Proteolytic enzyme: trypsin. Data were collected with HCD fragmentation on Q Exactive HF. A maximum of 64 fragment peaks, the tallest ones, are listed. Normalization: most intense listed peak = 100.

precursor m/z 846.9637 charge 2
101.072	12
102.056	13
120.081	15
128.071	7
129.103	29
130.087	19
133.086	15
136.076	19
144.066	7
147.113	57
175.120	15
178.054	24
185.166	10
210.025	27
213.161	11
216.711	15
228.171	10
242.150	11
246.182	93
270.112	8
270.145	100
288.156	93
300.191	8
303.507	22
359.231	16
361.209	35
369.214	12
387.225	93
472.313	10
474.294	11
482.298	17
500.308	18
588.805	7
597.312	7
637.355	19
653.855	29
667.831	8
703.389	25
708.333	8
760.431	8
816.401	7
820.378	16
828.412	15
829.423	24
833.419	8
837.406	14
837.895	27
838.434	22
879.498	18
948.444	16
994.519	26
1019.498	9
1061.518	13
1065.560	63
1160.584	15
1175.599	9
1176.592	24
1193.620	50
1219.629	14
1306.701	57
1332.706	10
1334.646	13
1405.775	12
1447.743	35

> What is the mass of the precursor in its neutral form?
Neutral mass: 1691.913 Da; formula: (m/z − 1.00728) × 2.

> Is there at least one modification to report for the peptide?
No, none to report.

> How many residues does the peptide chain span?
Length: 15 residues.

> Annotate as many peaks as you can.
y1+ at 147.11; y2+ at 246.18; y3+ at 361.21; y4+ at 474.29; y5+ at 637.36; y7+ at 879.50; y8+ at 994.52; y9+ at 1065.56; y10+ at 1193.62; y10++ at 597.31; y11+ at 1306.70; y11++ at 653.86; y12+ at 1405.78; y12++ at 703.39; b3+ at 288.16; b4+ at 387.23; b5+ at 500.31; b11+ at 1219.63; b12+ at 1332.71; b13+ at 1447.74; y1-H2O+ at 129.10; y1-NH3+ at 130.09; y2-H2O+ at 228.17; y10-H2O+ at 1175.60; y10-NH3+ at 1176.59; y10-NH3++ at 588.81; b3-H2O+ at 270.15; b4-H2O+ at 369.21; b5-H2O+ at 482.30; a4+ at 359.23; a5+ at 472.31; internal-IV-CO at 185.17; internal-IV at 213.16; internal-LQ at 242.15; internal-SIV at 300.19; imm. Q at 101.07; imm. Y at 136.08

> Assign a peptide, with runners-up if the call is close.
#1 SSIVLQADNKYIDVK (confidence 99%)

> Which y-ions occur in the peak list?
y1, y2, y3, y4, y5, y7, y8, y9, y10, y11 and y12.